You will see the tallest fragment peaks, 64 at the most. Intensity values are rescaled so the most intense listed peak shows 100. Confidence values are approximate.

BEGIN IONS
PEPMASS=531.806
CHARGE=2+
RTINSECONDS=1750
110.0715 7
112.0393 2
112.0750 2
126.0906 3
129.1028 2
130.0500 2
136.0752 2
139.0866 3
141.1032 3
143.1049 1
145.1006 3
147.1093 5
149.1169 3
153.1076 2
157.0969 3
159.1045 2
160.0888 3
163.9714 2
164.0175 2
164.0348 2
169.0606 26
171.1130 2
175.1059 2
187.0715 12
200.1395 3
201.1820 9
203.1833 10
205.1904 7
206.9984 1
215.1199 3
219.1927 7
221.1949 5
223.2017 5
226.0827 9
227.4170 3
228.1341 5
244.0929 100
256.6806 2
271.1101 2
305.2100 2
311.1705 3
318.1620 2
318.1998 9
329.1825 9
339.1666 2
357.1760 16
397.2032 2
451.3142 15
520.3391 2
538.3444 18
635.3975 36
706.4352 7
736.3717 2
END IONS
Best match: [Acetyl]-SGGLAPSK[iTRAQ8plex] 99%
Molecular formula: C39[13C]7H79N12[15N]O15
Monoisotopic mass: 1061.6024 Da
Share of listed intensity explained: 67%
Backbone bonds with an ion: 7 of 7
Measured neutral mass: 1061.597 Da
Fragment ions: 451.3142 -> y1 | 538.3444 -> y2 | 635.3975 -> y3 | 706.4352 -> y4 | 130.0500 -> b1 | 187.0715 -> b2 | 244.0929 -> b3 | 357.1760 -> b4 | 520.3391 -> y2-18 | 169.0606 -> b2-18 | 226.0827 -> b3-18 | 339.1666 -> b4-18 | 329.1825 -> a4 | 171.1130 -> int. GL | 228.1341 -> int. GGL | 305.2100 -> cleaved tag

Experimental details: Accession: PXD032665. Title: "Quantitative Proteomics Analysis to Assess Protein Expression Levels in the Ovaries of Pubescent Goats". Derived from Capra hircus. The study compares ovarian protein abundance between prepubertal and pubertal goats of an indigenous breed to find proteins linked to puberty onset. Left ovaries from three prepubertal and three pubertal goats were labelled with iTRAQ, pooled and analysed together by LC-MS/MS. Recorded for this sample: strain: Anhui white goat; material: ovary; itraq mix: prepubertal and pubertal ovaries. Proteolysis: trypsin. The measurements were made on Q Exactive HF.